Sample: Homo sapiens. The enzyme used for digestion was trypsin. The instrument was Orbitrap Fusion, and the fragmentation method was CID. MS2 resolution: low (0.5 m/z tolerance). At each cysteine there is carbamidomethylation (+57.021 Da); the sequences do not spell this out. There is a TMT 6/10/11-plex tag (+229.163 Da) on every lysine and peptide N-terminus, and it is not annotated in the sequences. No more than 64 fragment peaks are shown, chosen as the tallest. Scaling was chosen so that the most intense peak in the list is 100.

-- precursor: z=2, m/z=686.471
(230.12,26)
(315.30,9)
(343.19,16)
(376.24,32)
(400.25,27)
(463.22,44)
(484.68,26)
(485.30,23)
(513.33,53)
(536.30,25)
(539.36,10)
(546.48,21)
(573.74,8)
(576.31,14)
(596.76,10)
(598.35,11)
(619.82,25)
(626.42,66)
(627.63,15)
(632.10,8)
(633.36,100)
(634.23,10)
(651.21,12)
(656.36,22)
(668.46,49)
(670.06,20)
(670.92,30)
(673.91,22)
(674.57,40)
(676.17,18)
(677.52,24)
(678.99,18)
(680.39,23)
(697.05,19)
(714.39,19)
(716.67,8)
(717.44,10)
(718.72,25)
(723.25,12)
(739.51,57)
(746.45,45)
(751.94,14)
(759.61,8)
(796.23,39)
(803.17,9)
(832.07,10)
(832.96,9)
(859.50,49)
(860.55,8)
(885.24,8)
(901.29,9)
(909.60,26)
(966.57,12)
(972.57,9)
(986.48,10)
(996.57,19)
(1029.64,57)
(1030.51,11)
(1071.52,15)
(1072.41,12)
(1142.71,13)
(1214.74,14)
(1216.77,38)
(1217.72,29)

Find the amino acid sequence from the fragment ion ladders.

The neutral mass calculated from the precursor m/z 686.471 and charge 2+ is 1370.927 Da.

y series read C-terminus first; origin at water plus a proton (19.018):
y1 376.24: +357.22 = K(+229.16)
y2 463.22: +86.98 = S
y3 576.31: +113.09 = L/I
y4 633.36: +57.05 = G
y5 746.45: +113.09 = L/I
y6 859.50: +113.05 = L/I
y7 972.57: +113.07 = L/I
y8 1029.64: +57.07 = G
From the end of the y ladder to the whole peptide (MH+): 342.29 = L/I with the terminal +229.16

Reading the b ions from the N-terminus, with a proton (1.007) as the start:
b1 343.19: +342.18 = L/I with the terminal +229.16
b2 400.25: +57.06 = G
b3 513.33: +113.08 = L/I
b4 626.42: +113.09 = L/I
b5 739.51: +113.09 = L/I
b7 909.60: +170.09 = a mass that would fit A + V, or G + L/I
b8 996.57: +86.97 = S
Step from the final b ion to the whole peptide (MH+ - H2O): 357.35 = K(+229.16)

With a calculated mass of 1370.927 Da, IGILIGISK is the matched peptide. Telling L from I takes more than these masses.

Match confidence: very strong
Annotated peaks: {"315.30": "a1+", "343.19": "b1+", "376.24": "y1+", "400.25": "b2+", "463.22": "y2+", "485.30": "a3+", "513.33": "b3+", "576.31": "y3+", "626.42": "b4+", "633.36": "y4+", "634.23": "y4+ M+1", "677.52": "parent-H2O++", "739.51": "b5+", "746.45": "y5+", "859.50": "y6+", "860.55": "y6+ M+1", "909.60": "b7+", "972.57": "y7+", "996.57": "b8+", "1029.64": "y8+", "1030.51": "y8+ M+1"}